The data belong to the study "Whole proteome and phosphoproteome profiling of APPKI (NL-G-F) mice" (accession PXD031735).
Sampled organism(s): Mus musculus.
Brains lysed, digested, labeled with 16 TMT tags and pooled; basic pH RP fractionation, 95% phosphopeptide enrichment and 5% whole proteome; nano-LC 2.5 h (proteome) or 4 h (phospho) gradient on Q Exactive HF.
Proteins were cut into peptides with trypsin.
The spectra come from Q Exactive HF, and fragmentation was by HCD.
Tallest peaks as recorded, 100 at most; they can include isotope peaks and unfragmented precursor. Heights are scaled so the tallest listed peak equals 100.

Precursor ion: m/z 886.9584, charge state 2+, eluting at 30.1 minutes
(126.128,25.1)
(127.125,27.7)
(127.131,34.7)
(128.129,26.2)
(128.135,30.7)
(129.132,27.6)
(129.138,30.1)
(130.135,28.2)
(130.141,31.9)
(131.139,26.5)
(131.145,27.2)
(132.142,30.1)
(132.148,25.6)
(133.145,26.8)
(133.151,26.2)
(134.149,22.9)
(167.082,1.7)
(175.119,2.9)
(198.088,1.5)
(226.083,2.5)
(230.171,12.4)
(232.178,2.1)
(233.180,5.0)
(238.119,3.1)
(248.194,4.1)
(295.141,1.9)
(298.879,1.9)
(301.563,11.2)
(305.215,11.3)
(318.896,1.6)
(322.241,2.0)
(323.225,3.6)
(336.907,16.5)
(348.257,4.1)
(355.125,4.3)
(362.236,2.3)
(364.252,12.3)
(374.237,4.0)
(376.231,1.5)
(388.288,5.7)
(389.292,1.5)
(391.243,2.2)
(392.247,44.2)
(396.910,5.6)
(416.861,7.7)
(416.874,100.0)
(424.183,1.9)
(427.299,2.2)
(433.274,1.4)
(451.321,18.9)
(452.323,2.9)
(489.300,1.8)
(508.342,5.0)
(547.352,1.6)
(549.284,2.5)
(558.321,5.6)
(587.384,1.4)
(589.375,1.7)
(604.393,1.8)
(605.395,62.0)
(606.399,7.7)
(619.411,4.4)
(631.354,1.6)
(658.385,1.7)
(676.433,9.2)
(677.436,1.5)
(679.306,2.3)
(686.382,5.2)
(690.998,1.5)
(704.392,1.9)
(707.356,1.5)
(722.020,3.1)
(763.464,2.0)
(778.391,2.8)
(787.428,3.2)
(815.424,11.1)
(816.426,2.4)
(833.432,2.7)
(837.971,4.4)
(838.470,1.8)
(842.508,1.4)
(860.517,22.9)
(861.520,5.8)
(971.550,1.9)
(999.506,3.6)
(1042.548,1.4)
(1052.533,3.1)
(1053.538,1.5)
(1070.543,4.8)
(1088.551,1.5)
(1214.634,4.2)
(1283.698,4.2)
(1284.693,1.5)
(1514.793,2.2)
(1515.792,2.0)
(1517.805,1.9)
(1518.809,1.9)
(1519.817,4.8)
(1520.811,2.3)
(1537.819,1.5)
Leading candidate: (+304.21)-SPS(+79.97)QEPSAPGK(+304.21) - confident, 99%
Mods: a TMTpro tag on the N-terminus, phosphorylation on S3 and a TMTpro tag on K11
Error: +1.1 ppm
Intensity explained: 71%
Backbone bonds with an ion: 8 of 10
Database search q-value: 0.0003
From protein: Eukaryotic translation initiation factor 3 subunit B (Eif3b, Q8JZQ9)
Residues: 88-98
Species: Mus musculus
Neutral mass: 1771.902 Da
Residues whose order the peaks leave open: S3-E5
Peaks accounted for:
reporter 126.128
reporter 127.125
reporter 127.131
reporter 128.129
reporter 128.135
reporter 129.132
reporter 129.138
reporter 130.135
reporter 130.141
reporter 131.139
reporter 131.145
reporter 132.142
reporter 132.148
reporter 133.145
reporter 133.151
reporter 134.149
tag ion 305.215
a1 364.252
b1 392.247
y1 451.321
y1 iso1 452.323
b2 489.300
y2 508.342
b3-H3PO4 558.321
y3-H2O 587.384
y3 605.395
y3 iso1 606.399
y4 676.433
y4 iso1 677.436
b4-H3PO4 686.382
y5 763.464
b5-H3PO4 815.424
b5-H3PO4 iso1 816.426
prec-H3PO4 2+ 837.971
prec-H3PO4 2+ iso1 838.470
y6-H2O 842.508
y6 860.517
y6 iso1 861.520
y7-H2O 971.550
b7-H3PO4 999.506
b8-H3PO4 1070.543
y10-H3PO4 1283.698
y10-H3PO4 iso1 1284.693